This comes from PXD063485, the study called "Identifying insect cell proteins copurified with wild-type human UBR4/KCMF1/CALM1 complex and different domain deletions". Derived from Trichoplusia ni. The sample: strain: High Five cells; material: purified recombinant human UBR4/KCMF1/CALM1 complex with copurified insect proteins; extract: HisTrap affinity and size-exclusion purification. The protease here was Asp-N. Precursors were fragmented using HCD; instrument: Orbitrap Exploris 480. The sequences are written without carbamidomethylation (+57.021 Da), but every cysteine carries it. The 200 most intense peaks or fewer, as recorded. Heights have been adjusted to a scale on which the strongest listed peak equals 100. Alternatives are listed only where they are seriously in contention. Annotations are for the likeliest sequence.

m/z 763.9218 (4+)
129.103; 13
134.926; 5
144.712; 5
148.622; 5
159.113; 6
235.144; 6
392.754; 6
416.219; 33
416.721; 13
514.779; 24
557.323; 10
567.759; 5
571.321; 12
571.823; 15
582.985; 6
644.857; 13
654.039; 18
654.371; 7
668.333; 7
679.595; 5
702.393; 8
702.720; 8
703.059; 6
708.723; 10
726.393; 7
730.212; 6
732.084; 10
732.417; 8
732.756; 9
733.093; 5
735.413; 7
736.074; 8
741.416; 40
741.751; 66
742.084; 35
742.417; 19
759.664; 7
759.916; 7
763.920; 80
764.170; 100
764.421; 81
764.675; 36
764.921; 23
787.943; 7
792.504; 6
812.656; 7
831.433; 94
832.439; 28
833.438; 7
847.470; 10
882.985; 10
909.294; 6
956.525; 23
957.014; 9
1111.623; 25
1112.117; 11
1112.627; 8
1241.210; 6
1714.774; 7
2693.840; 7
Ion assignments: y7 (831.433); y7++ (416.219); y14++ (847.470); y15++ +A (882.985); y16++ +F (956.525); b9++ (514.779); b10++ +I (571.321); b11++ +F (644.857); b14++ +ASK (787.943); b17+++ +KEK (654.039); b19++ +YV (1111.623); b19+++ (741.416); a2 (159.113); p-NH3++++ (759.664); p++++ (763.920); int. PSEQRK (726.393); y7++ 13C (416.721); b10++ 13C (571.823); b17+++ 13C (654.371); b19+++ 13C (741.751); b19+++ 13C2 (742.084); b19+++ 13C3 (742.417); p-NH3++++ 13C (759.916); p++++ 13C (764.170); p++++ 13C2 (764.421); p++++ 13C3 (764.675); y7 13C (832.439); y7 13C2 (833.438); b19++ 13C (1112.117); b19++ 13C2 (1112.627)
Best match: SVKRKQGEDIFASKKEKYVPSEQRKS
Est. probability: 0.90
Mods: none
Chemical formula: C133H222N40O42
Mass error: +3.8 ppm
Backbone bonds with an ion: 7 of 25
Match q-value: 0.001
Measured neutral mass: 3051.658 Da
Specificity: one end was not made by the enzyme